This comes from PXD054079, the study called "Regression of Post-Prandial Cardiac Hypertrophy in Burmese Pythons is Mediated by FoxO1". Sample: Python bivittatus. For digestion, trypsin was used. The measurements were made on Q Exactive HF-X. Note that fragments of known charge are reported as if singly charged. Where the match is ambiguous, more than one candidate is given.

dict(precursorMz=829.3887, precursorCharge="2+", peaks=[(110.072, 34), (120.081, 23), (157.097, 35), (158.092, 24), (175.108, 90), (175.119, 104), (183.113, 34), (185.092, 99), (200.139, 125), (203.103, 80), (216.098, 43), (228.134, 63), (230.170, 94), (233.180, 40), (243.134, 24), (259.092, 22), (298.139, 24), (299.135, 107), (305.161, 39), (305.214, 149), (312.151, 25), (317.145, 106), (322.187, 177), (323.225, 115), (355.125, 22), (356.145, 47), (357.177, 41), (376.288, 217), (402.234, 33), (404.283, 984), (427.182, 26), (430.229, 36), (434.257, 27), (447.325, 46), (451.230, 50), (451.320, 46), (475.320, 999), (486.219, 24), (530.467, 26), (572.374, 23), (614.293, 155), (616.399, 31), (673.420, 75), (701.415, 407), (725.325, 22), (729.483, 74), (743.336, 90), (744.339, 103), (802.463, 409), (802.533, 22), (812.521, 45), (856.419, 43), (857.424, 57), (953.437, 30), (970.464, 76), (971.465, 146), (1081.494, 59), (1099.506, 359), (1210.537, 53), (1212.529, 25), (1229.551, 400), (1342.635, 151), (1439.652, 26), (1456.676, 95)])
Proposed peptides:
* TTNLEENIEYEFR: 0.99
Bond coverage: 11 of 12 | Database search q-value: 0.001 | Taxon: Python bivittatus | Neutral mass: 1656.763 Da
Fragment assignments: y1 175.119; y2 322.187; y3 451.230; y4 614.293; y5 743.336; y6 856.419; y7 970.464; y8 1099.506; b2 203.103; b3 317.145; b4 430.229; y1-NH3 158.092; y2-NH3 305.161; y5-H2O 725.325; y7-NH3 953.437; y8-H2O 1081.494; y9-H2O 1210.537; b2-H2O 185.092; b3-H2O 299.135; a2 175.108; a4 402.234; NLE internal 357.177; NLEE internal 486.219; Imm-F 120.081